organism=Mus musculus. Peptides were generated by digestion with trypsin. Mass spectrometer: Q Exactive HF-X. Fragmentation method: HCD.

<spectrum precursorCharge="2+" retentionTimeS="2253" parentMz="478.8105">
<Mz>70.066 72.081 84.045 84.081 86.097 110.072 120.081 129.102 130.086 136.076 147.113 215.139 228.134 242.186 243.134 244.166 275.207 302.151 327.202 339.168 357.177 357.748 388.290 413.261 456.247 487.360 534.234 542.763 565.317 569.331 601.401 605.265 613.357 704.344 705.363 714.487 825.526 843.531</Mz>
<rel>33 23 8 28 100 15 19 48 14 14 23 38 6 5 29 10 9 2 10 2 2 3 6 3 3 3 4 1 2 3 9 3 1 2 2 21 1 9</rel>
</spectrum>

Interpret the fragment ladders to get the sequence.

Converting the precursor at m/z 478.8105 (2+) to neutral mass gives 955.606 Da.

y-ion ladder, read starting at the C-terminus, from H2O plus a proton (19.018):
y1 147.113: +128.095 = K
y2 275.207: +128.094 = K
y3 388.290: +113.083 = L/I
y4 487.360: +99.070 = V
y5 601.401: +114.041 = N
y6 714.487: +113.086 = L/I
y7 843.531: +129.044 = E
Step from the final y ion to the whole peptide (MH+): 113.08 = L/I

Beginning at a proton (1.007), read the b ions from the N-terminus:
b2 243.134: +242.127 = perhaps E + L/I, or K + N (order unknown)
b 569.331: +326.197 = a stretch that the mass alone does not identify
Difference between MH+ less water and the last b ion: 369.27 = a stretch that the mass alone does not identify

Calculated mass 955.607 Da; matched peptide LEINVLKK. The masses do not tell L from I, so that choice is not read from the ladders.

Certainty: very high, 99%
What each peak is: 72.081 (imm V); 84.045 (imm E-H2O); 84.081 (imm K-NH3); 86.097 (imm L/I); 129.102 (y1-H2O); 130.086 (y1-NH3); 147.113 (y1); 215.139 (a2); 228.134 (internal-IN); 242.186 (internal-LK); 243.134 (b2); 275.207 (y2); 327.202 (internal-INV); 339.168 (internal-EIN-H2O); 357.177 (internal-EIN); 357.748 (y6++); 388.290 (y3); 413.261 (y7-H2O++); 456.247 (internal-EINV); 487.360 (y4); 569.331 (b5); 601.401 (y5); 714.487 (y6); 825.526 (y7-H2O); 843.531 (y7)